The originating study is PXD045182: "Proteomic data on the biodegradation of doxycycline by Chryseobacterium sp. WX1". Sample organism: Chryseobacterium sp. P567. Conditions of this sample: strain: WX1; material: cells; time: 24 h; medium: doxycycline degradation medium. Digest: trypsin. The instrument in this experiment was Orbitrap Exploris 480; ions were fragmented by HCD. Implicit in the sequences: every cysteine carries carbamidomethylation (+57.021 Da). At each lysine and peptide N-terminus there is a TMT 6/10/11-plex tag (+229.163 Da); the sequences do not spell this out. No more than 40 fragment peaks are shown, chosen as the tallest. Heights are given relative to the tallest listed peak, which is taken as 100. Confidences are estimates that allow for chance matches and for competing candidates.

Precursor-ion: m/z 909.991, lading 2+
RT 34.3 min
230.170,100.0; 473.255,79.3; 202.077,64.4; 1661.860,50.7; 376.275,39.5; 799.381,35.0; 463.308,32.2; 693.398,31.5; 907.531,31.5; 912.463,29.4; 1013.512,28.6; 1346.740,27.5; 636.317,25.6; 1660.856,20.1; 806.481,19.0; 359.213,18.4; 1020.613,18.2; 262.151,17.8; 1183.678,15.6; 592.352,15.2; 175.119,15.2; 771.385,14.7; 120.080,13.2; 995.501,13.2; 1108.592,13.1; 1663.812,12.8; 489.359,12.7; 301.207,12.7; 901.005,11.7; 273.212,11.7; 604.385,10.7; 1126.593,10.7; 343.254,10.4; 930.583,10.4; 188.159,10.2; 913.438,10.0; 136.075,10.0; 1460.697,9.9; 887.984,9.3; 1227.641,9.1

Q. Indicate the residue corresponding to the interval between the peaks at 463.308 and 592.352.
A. With a residue mass of 129.043, glutamate (E) matches the gap of 129.044.

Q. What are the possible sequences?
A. AGDYYLTITESK, 90%

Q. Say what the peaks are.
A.
136.075 immonium Y
230.170 tag ion
273.212 a1
301.207 b1
376.275 y1
463.308 y2
473.255 b3
592.352 y3
636.317 b4
693.398 y4
771.385 a5
799.381 b5
806.481 y5
907.531 y6
912.463 b6
995.501 b7-18
1013.512 b7
1020.613 y7
1108.592 b8-18
1126.593 b8
1183.678 y8
1227.641 b9
1346.740 y9

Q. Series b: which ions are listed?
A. b1, b3, b4, b5, b6, b7, b8 and b9.

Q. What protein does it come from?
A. DNA-binding protein (AOB46_18945, A0A0N0ZV13, Chryseobacterium indologenes), residues 33 to 44; number of other genes with the same peptide: 2.

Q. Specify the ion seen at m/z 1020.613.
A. Ion: y7. m/z: 1020.613. Corresponds to the last 7 residues (LTITESK), charge 1+.